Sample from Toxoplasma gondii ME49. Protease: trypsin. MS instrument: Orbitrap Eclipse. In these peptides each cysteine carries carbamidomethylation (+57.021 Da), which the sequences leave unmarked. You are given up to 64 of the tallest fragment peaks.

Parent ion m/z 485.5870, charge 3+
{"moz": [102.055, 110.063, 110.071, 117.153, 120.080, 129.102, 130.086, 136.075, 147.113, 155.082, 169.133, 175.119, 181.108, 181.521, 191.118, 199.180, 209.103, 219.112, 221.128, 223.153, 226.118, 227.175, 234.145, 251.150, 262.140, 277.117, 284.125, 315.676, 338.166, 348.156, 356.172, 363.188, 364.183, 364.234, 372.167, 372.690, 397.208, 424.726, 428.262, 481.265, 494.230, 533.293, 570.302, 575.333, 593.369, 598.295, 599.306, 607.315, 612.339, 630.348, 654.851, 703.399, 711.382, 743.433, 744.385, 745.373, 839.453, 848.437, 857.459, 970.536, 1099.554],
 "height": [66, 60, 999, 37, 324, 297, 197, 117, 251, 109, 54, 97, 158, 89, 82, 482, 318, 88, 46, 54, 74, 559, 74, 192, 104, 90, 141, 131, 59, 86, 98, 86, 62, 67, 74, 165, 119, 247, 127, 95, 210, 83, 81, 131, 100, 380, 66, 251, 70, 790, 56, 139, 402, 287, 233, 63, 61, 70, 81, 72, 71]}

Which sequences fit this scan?
HAFEIIHLMTDK (99%)

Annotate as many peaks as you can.
* 110.071 = imm H
* 227.175 = internal-II
* 199.180 = internal-II-CO
* 711.382 = b6+
* 598.295 = b5+
* 120.080 = imm F
* 209.103 = b2+
* 129.102 = y1-H2O+
* 147.113 = y1+
* 607.315 = y5+
* 424.726 = b7++
* 744.385 = y6+
* 494.230 = y4+
* 130.086 = y1-NH3+
* 251.150 = internal-IH
* 372.690 = y6++
* 181.108 = a2+
* 262.140 = y2+
* 356.172 = b3+
* 481.265 = b8++
* 277.117 = internal-FE
* 219.112 = internal-AF
* 363.188 = y3+
* 348.156 = internal-AFE
* 191.118 = internal-AF-CO
* 857.459 = y7+
* 570.302 = a5+
* 970.536 = y8+
* 848.437 = b7+
* 364.234 = internal-IIH
* 102.055 = imm E
* 364.183 = y6-NH3++
* 839.453 = y7-H2O+
* 338.166 = b3-H2O+
* 223.153 = internal-IH-CO

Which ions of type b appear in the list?
b2, b3, b5, b6, b7 and b8.